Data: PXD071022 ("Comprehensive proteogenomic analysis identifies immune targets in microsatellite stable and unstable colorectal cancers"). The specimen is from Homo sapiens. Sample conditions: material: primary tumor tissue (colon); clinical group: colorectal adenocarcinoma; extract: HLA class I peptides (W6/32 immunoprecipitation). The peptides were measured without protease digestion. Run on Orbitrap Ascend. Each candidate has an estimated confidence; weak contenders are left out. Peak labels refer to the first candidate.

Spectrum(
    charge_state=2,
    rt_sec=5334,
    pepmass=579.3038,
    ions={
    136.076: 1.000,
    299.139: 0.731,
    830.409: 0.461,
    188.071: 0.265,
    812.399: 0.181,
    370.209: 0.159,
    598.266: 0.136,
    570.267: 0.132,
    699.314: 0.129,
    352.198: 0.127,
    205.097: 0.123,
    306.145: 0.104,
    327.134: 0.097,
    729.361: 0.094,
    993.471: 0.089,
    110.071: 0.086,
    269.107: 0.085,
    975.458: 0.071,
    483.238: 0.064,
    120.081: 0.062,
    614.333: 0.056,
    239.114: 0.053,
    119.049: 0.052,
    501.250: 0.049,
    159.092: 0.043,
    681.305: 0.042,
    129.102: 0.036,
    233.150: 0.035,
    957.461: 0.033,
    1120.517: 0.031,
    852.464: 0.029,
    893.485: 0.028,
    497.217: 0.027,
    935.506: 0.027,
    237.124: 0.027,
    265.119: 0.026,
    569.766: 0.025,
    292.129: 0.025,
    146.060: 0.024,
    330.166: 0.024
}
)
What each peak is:
m/z 120.081: imm(F)
m/z 136.076: imm(Y)
m/z 159.092: imm(W)
m/z 205.097: y(1)
m/z 237.124: a(2)
m/z 265.119: b(2)
m/z 306.145: y(2)
m/z 852.464: b(7)
m/z 893.485: y(7)
m/z 935.506: b(8)-H2O
Peptide: YTKFQIATW
Est. probability: 90%
Mods: none; Chemical formula: C57H80N12O14; Calculated monoisotopic mass: 1156.5917 Da; Precursor error: +1.2 ppm; Intensity explained: 30%; Protein match: Methylsterol monooxygenase 1 (MSMO1, Q15800); Residues: 44-52; Organism: Homo sapiens; Residues whose order the peaks leave open: Y1-T2, K3-A7
Another precursor seems to contribute: YYTDIMHTL [z=2] - y(2) 233.150, b(2) 327.134, y(3) 370.209, y(4) 501.250, y(5) 614.333, y(6) 729.361, y(7) 830.409, y(8) 993.471